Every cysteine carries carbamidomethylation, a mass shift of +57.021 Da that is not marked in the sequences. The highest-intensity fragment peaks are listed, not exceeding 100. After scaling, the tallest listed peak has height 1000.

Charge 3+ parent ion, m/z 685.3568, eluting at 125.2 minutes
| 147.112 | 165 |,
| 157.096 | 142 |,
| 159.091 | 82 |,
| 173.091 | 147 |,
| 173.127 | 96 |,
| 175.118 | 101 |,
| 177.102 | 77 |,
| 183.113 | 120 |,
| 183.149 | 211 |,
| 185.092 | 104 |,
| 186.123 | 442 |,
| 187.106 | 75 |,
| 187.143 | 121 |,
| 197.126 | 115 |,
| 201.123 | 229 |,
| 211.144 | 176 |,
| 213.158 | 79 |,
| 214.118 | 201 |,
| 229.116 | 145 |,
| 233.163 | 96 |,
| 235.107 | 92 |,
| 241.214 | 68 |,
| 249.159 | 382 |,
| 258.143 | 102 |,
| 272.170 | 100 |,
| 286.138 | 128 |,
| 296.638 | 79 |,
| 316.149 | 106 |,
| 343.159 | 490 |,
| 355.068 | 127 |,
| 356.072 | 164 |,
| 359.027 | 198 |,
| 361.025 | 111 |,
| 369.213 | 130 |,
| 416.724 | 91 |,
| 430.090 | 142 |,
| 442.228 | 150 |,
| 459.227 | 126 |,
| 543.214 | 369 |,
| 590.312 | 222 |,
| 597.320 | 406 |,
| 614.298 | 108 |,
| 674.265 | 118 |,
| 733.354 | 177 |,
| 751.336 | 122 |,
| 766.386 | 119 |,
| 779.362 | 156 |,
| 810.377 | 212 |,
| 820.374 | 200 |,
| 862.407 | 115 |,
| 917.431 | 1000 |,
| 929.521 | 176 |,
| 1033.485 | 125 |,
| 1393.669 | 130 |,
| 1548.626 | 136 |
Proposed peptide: NVEVPIASIDVPSGWDVEK
Certainty: good
Other candidates: -
Modified residues: none | Precursor mass error: +5.7 ppm | Matched intensity: 43% | Bond coverage: 7 of 18 | From protein: NAD(P)H-hydrate epimerase (MEDL_46147, A0A8S3TXE1) | Organism: Mytilus edulis | Stretches of unproven order: N1-V2, P5-V11, G14-E18
Annotation: 147.112 -> y1 | 159.091 -> imm. W | 186.123 -> a2 | 214.118 -> b2 | 258.143 -> y2-18 | 316.149 -> int SID | 343.159 -> b3 | 369.213 -> int PIAS | 442.228 -> b4 | 543.214 -> int PSGWD | 597.320 -> int PIASID | 614.298 -> y11-17^2+ | 733.354 -> y6 | 820.374 -> y7 | 917.431 -> y8

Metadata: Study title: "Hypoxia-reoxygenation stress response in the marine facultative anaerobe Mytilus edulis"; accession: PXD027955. Sampled organism(s): Mytilus edulis. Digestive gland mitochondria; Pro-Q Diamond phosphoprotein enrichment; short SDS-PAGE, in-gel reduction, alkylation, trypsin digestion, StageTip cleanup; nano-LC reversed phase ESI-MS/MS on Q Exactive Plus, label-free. Proteolysis: trypsin.